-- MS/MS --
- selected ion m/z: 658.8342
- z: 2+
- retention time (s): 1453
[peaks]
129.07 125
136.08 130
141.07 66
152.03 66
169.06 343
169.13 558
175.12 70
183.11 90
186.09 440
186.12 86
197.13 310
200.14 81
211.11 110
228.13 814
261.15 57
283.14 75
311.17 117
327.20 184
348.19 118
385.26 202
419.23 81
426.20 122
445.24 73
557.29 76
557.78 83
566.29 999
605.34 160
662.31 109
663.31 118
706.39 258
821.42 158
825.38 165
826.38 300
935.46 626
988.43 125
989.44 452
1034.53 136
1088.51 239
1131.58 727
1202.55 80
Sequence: GQPVNDTGYPIR, 99%
Mods: none
Theoretical neutral mass: 1315.6521 Da
Precursor mass error: +1.4 ppm
Matched intensity: 61%
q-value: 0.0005
Residues whose order the peaks leave open: G1-Q2, G8-Y9, P10-I11
Peaks accounted for: 136.08 -> immonium Y | 169.06 -> b2-NH3 | 169.13 -> PV-CO internal | 175.12 -> y1 | 186.09 -> b2 | 197.13 -> PV internal | 283.14 -> b3 | 311.17 -> PVN internal | 385.26 -> y3 | 426.20 -> PVND internal | 557.29 -> y10-H2O 2+ | 557.78 -> y10-NH3 2+ | 566.29 -> y10 2+ | 605.34 -> y5 | 706.39 -> y6 | 821.42 -> y7 | 935.46 -> y8 | 1034.53 -> y9 | 1131.58 -> y10
Looks chimeric with: INVYYNEASGGK, 2+, precursor 657.82. Ions: 228.13 -> b2 | 261.15 -> y3 | 327.20 -> b3 | 348.19 -> y4 | 419.23 -> y5 | 662.31 -> y7 | 825.38 -> y8 | 988.43 -> y9

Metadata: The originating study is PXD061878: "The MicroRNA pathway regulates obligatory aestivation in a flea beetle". The sample was taken from Psylliodes chrysocephalus. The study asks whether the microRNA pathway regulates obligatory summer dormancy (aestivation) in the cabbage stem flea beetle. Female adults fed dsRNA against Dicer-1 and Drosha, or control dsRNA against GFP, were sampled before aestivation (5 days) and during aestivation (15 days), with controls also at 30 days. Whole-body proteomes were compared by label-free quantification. Experimental condition: material: whole body, adult females (pool of 4). Cleaved with trypsin. Fragmentation by HCD; spectra measured on Q Exactive.